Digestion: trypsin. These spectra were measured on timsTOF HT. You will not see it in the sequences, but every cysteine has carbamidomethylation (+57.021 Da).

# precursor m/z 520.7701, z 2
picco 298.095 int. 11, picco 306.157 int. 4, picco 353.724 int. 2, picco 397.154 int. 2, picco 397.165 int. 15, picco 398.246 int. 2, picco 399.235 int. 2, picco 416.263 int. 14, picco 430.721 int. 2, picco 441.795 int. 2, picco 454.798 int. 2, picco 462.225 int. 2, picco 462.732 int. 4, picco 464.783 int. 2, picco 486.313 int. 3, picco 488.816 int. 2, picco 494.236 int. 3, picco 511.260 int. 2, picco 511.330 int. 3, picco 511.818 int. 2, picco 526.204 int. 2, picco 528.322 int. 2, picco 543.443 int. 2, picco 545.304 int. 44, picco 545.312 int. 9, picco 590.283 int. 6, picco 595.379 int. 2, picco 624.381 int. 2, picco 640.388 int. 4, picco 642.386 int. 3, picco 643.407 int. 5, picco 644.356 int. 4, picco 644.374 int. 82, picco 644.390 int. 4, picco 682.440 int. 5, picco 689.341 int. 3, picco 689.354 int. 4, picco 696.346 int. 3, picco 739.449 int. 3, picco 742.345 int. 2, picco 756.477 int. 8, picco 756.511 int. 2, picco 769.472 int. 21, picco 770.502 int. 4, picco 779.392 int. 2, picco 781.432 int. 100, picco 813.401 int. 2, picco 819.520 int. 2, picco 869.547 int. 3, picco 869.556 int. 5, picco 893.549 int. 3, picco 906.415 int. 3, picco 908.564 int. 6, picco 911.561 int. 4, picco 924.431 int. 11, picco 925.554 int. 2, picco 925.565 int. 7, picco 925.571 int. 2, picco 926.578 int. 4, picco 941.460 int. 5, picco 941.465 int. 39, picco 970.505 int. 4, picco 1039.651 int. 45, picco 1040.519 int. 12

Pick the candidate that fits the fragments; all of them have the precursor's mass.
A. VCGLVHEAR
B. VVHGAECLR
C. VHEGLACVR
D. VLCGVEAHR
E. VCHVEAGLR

E fits best. Count of matched b and y ions: 2 for A, 1 for B, 1 for C, 1 for D and 6 for E.

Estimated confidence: very strong
What each peak is:
mz,ion
298.10,int. CH
397.17,b3+
399.24,y4-NH3+
416.26,y4+
545.30,y5+
644.37,y6+
781.43,y7+
924.43,y8-NH3+
941.47,y8+